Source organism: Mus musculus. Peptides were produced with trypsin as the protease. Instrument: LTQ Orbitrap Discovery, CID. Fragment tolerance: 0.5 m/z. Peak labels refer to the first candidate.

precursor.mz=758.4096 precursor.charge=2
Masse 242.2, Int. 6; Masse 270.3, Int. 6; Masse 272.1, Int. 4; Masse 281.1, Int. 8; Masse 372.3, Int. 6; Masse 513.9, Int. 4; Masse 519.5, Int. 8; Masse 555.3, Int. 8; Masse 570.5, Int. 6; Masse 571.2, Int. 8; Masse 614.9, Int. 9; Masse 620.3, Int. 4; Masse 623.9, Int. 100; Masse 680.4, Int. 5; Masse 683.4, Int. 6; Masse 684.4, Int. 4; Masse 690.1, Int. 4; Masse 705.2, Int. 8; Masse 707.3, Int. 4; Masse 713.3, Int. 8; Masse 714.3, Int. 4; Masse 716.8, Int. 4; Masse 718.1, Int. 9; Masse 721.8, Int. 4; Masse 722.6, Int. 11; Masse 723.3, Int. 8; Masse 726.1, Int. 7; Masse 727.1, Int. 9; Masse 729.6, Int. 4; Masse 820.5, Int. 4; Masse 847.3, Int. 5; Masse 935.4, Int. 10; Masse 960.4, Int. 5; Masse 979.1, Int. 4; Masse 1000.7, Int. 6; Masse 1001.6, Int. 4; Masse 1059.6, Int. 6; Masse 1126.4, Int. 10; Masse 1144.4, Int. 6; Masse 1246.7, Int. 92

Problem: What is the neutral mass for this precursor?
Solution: 1514.805 Da, from (m/z − 1.00728) × 2.

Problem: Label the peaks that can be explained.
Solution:
372.3 → y3 +PQK
519.5 → y4 +M[Oxidation]
620.3 → y5 +T
707.3 → y6 +S
820.5 → y7 +L
935.4 → y8 +D
1246.7 → y11 +PTI
623.9 → y11^2
680.4 → y12^2 +L
270.3 → b2 +[Carbamidomethyl]-VL
614.9 → y11-H2O^2
1126.4 → b10-H2O
242.2 → a2

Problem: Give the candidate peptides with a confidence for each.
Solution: [Carbamidomethyl]-VLPTIDLSTM[Oxidation]PQK - strong